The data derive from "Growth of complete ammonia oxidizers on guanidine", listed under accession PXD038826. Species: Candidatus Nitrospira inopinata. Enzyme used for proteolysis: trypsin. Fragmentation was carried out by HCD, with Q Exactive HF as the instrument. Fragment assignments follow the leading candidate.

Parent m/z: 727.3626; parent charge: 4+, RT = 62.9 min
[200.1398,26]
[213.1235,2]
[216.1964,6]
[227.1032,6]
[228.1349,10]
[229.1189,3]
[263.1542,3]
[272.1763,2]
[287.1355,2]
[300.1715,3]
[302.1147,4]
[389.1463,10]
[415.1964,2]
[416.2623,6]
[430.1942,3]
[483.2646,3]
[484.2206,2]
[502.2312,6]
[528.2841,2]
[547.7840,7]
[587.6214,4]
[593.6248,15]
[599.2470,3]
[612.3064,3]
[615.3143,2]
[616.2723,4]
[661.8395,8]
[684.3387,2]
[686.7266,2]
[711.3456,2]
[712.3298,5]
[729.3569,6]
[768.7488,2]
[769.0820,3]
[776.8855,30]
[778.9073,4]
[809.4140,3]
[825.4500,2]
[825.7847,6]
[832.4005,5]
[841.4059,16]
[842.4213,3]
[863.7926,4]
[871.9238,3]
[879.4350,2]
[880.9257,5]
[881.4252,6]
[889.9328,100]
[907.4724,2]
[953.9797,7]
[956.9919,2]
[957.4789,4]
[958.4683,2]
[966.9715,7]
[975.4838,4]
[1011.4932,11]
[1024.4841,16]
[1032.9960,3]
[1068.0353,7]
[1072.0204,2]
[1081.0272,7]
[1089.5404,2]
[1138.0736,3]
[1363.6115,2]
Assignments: 416.26 (y4) | 809.41 (y7) | 483.26 (y8++) | 547.78 (y9++) | 612.31 (y10++) | 661.84 (y11++) | 776.89 (y13++) | 841.41 (y14++) | 889.93 (y15++) | 593.62 (y15+++) | 975.48 (y16++) | 1033.00 (y17++) | 1089.54 (y18++) | 228.13 (b2) | 430.19 (b4) | 616.27 (b5) | 729.36 (b6) | 842.42 (b14++) | 528.28 (y5-NH3) | 832.40 (y14-H2O++) | 880.93 (y15-H2O++) | 881.43 (y15-NH3++) | 966.97 (y16-NH3++) | 1024.48 (y17-NH3++) | 1081.03 (y18-NH3++) | 599.25 (b5-NH3) | 711.35 (b6-H2O) | 712.33 (b6-NH3) | 200.14 (a2) | 227.10 (internal-PE) | 229.12 (internal-LD) | 272.18 (internal-WL-CO) | 287.14 (internal-DK[Carbamyl]) | 300.17 (internal-WL) | 302.11 (internal-DW) | 389.15 (internal-SDW) | 415.20 (internal-DWL) | 502.23 (internal-LSDW)
Assignment: NLSDWLLDK[Carbamyl]PETEVEERYTELGAR
Estimated confidence: strong
Alternative assignments: none in contention
PTMs: carbamylation on K9 | Molecular formula: C126H196N34O45 | Bonds covered: 15 of 23 | Residues the ladder does not order: N1-L2, S3-D4, T12-E13, Y18-E20, L21-R24